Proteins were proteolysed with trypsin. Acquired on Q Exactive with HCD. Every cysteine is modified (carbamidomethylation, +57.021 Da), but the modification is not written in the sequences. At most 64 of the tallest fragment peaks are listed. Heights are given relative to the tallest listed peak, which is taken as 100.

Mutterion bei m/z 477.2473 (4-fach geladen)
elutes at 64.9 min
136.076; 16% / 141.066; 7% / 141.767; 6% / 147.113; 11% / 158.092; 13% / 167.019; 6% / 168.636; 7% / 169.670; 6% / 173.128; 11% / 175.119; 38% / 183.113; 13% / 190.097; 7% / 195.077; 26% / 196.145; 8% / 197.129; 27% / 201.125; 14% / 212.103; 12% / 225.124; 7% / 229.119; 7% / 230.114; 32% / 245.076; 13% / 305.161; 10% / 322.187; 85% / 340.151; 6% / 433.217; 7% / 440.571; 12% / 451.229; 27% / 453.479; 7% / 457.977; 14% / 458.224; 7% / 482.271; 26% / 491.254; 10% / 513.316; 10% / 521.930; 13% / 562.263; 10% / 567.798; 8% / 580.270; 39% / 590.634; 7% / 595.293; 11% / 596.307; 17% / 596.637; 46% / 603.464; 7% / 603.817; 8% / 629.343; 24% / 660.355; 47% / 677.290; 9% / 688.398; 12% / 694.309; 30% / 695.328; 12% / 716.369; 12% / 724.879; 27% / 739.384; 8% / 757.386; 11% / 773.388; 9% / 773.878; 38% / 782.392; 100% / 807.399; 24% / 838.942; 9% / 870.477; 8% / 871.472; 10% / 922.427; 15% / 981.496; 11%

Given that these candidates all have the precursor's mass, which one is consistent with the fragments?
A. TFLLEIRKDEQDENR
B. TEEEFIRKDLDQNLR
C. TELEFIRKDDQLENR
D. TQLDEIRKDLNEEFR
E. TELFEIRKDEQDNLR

Answer: D, TQLDEIRKDLNEEFR.

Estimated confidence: firm
Peaks accounted for: 158.092 is y1-NH3 | 175.119 is y1 | 201.125 is int(LD-CO) | 212.103 is b2-H2O | 229.119 is int(LD) | 230.114 is b2 | 245.076 is int(DE) | 305.161 is y2-NH3 | 322.187 is y2 | 433.217 is y3-H2O | 440.571 is y10+++ | 451.229 is y3 | 458.224 is b4 | 513.316 is int(IRKD) | 521.930 is y12+++ | 562.263 is y4-H2O | 580.270 is y4 | 603.817 is y9++ | 660.355 is y10++ | 677.290 is y5-NH3 | 694.309 is y5 | 716.369 is y11-NH3++ | 724.879 is y11++ | 773.388 is y12-H2O++ | 773.878 is y12-NH3++ | 782.392 is y12++ | 807.399 is y6 | 838.942 is y13++ | 922.427 is y7